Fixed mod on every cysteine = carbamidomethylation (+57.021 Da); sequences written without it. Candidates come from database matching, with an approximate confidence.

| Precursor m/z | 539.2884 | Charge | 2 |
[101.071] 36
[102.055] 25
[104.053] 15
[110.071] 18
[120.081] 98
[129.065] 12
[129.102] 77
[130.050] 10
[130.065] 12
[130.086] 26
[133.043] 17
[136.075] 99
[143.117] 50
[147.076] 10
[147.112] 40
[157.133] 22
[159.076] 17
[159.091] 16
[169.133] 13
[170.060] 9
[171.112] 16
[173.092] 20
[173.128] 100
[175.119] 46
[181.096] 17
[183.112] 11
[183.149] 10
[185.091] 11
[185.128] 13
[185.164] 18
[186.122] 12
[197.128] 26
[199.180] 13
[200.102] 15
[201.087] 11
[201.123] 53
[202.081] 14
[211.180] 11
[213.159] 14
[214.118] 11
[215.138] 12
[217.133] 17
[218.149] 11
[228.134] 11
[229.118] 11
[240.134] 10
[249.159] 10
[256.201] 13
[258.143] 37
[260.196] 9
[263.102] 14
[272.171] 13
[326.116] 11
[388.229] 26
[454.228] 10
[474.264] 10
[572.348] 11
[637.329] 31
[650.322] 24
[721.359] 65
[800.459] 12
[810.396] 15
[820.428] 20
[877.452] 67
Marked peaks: 120.08 = imm(F); 173.13 = a2; 175.12 = y1; 183.11 = b2-18; 201.12 = b2; 228.13 = int GVA; 240.13 = b3-18; 258.14 = b3; 388.23 = y3; 650.32 = y5; 721.36 = y6; 820.43 = y7; 877.45 = y8
Call: SLGVAFDNVR
Confidence in the match: high, 99%
Modifications: none; Molecular formula: C47H76N14O15; Calculated mass: 1076.5615 Da; Precursor mass error: +0.7 ppm; Backbone bonds with an ion: 6 of 9; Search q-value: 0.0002; Protein match: RING-type E3 ubiquitin transferase (LOC116298235, A0A6P8IC37); Residues: 188-197

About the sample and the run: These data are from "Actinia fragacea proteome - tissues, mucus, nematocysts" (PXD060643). The specimen is from Actinia fragacea. Recorded for this sample: material: nematocysts; extract: SDT buffer protein extract, trypsin digest. Protein digestion was performed with trypsin. Mass spectrometer: Q Exactive HF.